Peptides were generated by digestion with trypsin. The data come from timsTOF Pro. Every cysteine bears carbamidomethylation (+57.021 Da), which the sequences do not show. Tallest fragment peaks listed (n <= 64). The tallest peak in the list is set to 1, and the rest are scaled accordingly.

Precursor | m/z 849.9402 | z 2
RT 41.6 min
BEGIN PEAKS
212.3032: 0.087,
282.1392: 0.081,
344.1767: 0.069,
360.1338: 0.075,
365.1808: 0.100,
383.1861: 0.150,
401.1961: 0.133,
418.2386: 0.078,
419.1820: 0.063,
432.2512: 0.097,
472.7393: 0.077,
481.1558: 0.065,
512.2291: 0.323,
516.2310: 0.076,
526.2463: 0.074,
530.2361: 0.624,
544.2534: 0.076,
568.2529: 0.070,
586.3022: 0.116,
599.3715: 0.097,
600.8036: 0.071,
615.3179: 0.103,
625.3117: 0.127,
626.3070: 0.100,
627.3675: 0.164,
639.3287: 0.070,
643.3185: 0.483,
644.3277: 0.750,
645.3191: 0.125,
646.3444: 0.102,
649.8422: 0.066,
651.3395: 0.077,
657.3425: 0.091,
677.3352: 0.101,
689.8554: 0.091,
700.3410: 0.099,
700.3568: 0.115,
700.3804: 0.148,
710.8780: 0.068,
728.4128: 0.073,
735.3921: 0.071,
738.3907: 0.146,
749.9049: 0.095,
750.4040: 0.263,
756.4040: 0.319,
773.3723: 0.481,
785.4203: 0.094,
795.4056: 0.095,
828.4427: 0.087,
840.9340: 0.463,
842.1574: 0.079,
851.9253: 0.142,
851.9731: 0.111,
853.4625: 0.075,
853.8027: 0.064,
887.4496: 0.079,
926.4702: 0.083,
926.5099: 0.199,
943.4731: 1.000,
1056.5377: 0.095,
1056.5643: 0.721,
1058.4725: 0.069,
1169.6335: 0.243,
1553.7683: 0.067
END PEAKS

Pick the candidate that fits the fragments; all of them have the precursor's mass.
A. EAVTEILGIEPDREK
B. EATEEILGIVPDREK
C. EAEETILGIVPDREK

Choice A, EAVTEILGIEPDREK.

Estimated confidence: 99%
Explained peaks:
ion	m/z
y3 +REK	432.25
y5 +PD	644.33
y6 +E	773.37
y8 +GI	943.47
y9 +L	1056.56
y10 +I	1169.63
y11^2 +E	649.84
y12^2 +T	700.38
y13^2 +V	749.90
y14^2 +A	785.42
b4	401.20
b5 +E	530.24
b6 +I	643.32
b7 +L	756.40
b9 +GI	926.51
y5-H2O	626.31
b3-H2O	282.14
b4-H2O	383.19
b5-H2O	512.23
b6-H2O	625.31
b7-H2O	738.39
b8-H2O	795.41
a7	728.41
prec-H2O^2	840.93
TEI internal	344.18